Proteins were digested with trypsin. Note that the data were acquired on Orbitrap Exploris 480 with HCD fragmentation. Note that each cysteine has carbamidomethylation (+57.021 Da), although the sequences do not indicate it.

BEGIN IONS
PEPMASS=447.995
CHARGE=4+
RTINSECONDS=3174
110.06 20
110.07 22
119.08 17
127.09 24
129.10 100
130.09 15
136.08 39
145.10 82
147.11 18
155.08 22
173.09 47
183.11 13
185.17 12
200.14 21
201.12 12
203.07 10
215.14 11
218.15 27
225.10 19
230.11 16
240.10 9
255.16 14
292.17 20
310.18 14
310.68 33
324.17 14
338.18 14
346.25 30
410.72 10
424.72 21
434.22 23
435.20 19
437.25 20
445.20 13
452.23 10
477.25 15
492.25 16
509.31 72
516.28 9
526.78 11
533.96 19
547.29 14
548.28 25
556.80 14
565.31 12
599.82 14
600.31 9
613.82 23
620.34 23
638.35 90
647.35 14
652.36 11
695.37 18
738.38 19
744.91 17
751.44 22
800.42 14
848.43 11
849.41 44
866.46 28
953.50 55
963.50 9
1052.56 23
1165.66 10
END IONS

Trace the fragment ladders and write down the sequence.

The uncharged mass of the precursor at m/z 447.995 (4+) is 1787.951 Da.

With water plus a proton (19.018) as the starting point, the y ladder from the C-terminus reads:
y1 147.11: +128.09 = K
y2 218.15: +71.04 = A
y3 346.25: +128.10 = K
y4 509.31: +163.06 = Y
y5 638.35: +129.04 = E
y6 751.44: +113.09 = L/I
y7 866.46: +115.02 = D
y8 953.50: +87.04 = S
y9 1052.56: +99.06 = V
y10 1165.66: +113.10 = L/I
The last y ion falls 623.30 short of MH+, which corresponds to a gap, left open

Sequence with mass gaps: <gap 623.30>LVSDLEYKAK. Read L as L or I.

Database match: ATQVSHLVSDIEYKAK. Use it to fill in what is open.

- ATQVSH: calculated 623.303, observed 623.30
Its calculated mass is 1787.942 Da, and the precursor gives 1787.951.

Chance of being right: 99%
What each peak is:
ion	m/z
y1 +K	147.11
y2 +A	218.15
y3 +K	346.25
y4 +Y	509.31
y4++	255.16
y5 +E	638.35
y6 +I	751.44
y7 +D	866.46
y8 +S	953.50
y8++	477.25
y9 +V	1052.56
y9++	526.78
y10 +L	1165.66
y12++ +SH	695.37
y13++ +V	744.91
b2 +AT	173.09
b15+++	548.28
y1-H2O	129.10
y1-NH3	130.09
y2-H2O	200.14
y2-NH3	201.12
y5-H2O	620.34
y5-H2O++	310.68
y14-NH3++	800.42
b2-H2O	155.08
a2	145.10
int(SD)	203.07
int(SH)	225.10
int(TQ)	230.11
int(YK)	292.17
int(VSH)	324.17
int(SHL)	338.18
int(VSHL)	437.25
int(SDIE)	445.20
int(QVSH)	452.23
int(EYKA)	492.25
imm(H)	110.07
imm(Y)	136.08